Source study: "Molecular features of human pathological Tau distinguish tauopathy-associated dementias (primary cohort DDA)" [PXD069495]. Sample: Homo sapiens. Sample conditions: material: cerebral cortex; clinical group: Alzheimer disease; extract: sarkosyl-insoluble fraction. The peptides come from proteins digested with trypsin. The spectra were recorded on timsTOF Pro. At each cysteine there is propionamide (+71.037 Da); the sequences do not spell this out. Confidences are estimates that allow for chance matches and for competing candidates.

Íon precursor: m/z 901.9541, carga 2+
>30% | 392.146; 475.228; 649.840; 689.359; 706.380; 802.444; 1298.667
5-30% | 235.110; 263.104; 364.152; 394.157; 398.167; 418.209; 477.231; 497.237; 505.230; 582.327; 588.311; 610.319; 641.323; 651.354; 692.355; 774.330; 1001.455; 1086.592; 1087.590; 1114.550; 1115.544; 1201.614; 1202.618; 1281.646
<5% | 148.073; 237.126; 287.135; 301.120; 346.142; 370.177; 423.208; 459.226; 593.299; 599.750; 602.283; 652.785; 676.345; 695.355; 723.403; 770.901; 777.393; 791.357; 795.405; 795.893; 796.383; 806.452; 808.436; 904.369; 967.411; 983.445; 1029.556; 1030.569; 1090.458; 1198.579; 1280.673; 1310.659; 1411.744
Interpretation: FDELATENHCRRIK
How sure: 60%
Alternative assignments: anything else (40%)
Ion assignments: 235.110 [a2+], 263.104 [b2+], 364.152 [a3+], 392.146 [b3+], 477.231 [a4+], 505.230 [b4+], 641.323 [y10-NH3++], 649.840 [y10++], 706.380 [y11++], 770.901 [y12++], 1280.673 [y10-H2O+], 1281.646 [y10-NH3+], 1298.667 [y10+], 1411.744 [y11+]